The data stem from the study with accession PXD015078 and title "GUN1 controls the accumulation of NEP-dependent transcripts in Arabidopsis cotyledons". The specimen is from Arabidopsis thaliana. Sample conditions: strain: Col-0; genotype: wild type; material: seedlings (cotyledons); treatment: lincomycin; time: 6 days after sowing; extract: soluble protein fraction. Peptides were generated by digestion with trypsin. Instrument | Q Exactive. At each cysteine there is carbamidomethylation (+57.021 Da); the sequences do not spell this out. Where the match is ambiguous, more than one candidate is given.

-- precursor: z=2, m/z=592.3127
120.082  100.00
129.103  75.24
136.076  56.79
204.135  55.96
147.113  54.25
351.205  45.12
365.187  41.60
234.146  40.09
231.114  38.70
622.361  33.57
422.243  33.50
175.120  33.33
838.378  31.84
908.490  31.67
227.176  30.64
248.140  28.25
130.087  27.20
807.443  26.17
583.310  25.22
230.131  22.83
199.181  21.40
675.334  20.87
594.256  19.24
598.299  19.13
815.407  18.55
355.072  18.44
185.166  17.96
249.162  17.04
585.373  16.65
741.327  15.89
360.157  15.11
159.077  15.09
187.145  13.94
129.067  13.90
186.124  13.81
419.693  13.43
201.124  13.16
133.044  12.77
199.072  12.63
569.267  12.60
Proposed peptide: QFTGQSLAFGK, probability 0.99
Calculated monoisotopic mass: 1182.6033 Da
Precursor mass error: +6.4 ppm
Cleavages seen: 7 of 10
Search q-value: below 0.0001
Order not fixed by the main ion series: Q1-F2, G4-Q5, S6-L7
Fragment assignments: F immonium at 120.08 | y1-H2O+ at 129.10 | y1-NH3+ at 130.09 | y1+ at 147.11 | TG internal at 159.08 | y2-H2O+ at 186.12 | SL internal at 201.12 | y2+ at 204.14 | a2+ at 248.14 | y3+ at 351.21 | b3-NH3+ at 360.16 | y4+ at 422.24 | p-H2O++ at 583.31 | y6+ at 622.36 | y8+ at 807.44 | b8-H2O+ at 815.41 | y9+ at 908.49